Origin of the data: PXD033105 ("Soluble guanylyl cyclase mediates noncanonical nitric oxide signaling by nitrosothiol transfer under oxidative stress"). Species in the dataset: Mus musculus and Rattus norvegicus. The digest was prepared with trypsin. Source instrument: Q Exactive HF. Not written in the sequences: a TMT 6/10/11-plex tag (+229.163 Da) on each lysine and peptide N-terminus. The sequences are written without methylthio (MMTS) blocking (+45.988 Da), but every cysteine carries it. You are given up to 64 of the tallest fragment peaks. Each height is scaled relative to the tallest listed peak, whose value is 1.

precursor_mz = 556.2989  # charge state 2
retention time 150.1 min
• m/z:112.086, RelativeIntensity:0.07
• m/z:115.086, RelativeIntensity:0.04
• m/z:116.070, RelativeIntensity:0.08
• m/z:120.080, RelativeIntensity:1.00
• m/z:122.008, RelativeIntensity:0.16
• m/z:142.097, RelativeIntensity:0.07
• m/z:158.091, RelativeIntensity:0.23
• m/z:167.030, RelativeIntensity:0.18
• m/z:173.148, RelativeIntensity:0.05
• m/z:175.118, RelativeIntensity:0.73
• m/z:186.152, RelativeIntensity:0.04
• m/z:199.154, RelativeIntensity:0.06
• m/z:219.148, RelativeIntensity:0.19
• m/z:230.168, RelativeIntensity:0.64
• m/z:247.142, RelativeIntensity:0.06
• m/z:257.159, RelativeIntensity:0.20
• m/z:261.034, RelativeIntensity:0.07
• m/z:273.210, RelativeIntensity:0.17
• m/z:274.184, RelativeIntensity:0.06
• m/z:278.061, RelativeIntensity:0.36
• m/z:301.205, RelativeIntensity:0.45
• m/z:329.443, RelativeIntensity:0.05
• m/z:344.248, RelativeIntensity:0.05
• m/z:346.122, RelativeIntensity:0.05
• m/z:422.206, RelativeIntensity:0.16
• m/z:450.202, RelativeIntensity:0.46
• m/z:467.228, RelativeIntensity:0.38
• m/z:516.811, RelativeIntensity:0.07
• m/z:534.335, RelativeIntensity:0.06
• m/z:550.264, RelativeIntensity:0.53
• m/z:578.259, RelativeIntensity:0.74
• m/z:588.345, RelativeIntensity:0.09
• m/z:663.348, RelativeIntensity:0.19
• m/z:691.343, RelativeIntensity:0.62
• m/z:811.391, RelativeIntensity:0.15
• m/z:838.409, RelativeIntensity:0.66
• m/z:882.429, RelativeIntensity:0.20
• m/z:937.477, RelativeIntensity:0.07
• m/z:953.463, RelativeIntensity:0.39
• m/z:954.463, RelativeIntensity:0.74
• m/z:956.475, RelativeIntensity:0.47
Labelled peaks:
mz,ion
175.118,y1
274.184,y2
534.335,y4
811.391,y6
301.205,b1
450.202,b2
578.259,b3
691.343,b4
838.409,b5
937.477,b6
158.091,y1-NH3
257.159,y2-NH3
273.210,a1
422.206,a2
550.264,a3
663.348,a4
219.148,int(FV-CO)
247.142,int(FV)
278.061,int(CQ)
112.086,Imm-R-NH3
120.080,Imm-F
230.168,tag ion
Candidate: ACQIFVR, 99%
PTMs: only the fixed ones
Chemical formula: C46[13C]4H83N12[15N]O11S2
Theoretical neutral mass: 1110.5881 Da
Explained intensity: 71%
Measured neutral mass: 1110.583 Da